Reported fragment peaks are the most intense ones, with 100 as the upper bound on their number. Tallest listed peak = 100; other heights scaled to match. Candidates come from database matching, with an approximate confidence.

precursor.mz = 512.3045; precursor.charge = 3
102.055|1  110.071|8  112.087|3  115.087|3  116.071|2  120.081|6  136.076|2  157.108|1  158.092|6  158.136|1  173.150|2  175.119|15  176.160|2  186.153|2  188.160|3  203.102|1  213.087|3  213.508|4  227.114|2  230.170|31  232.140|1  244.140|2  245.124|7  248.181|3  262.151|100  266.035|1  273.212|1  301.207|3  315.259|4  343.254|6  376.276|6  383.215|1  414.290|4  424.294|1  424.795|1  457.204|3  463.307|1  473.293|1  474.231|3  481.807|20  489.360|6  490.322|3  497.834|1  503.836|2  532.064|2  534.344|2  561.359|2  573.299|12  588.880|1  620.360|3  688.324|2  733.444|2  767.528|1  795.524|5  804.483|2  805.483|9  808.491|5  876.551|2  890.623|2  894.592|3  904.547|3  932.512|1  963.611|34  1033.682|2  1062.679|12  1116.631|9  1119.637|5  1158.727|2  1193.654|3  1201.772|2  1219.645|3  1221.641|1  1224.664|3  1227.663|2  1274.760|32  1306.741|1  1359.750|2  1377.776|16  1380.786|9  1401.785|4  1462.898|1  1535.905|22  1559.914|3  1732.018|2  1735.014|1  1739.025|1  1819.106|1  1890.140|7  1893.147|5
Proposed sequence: (+229.16)-LFK(+229.16)DVPDSR, almost certain, 99%
Elemental formula: C64[13C]8H117N15[15N]2O19; Precursor error: -0.3 ppm; Matched intensity: 44%; Bonds covered: 8 of 8; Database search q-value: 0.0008; Protein: Diacylglycerol kinase alpha (DGKA, P23743); Residues: 420-428; Taxon: Homo sapiens; Precursor neutral mass: 1533.892 Da
Peak annotations:
175.119,y1
262.151,y2
474.231,y4
573.299,y5
688.324,y6
343.254,b1
490.322,b2
424.294,b3^2
481.807,b4^2
1158.727,b6
157.108,y1-H2O
158.092,y1-NH3
244.140,y2-H2O
245.124,y2-NH3
457.204,y4-NH3
473.293,b4-NH3^2
315.259,a1
620.360,internal-FK(+229.16)D
112.087,immonium R-NH3
120.081,immonium F
230.170,tag ion

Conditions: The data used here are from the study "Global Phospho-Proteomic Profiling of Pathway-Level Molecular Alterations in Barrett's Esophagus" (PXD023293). The sample is from Homo sapiens. Enzyme used for proteolysis: trypsin. Instrument: Q Exactive HF-X. Charge deconvolution was applied to those fragments whose charge was readable.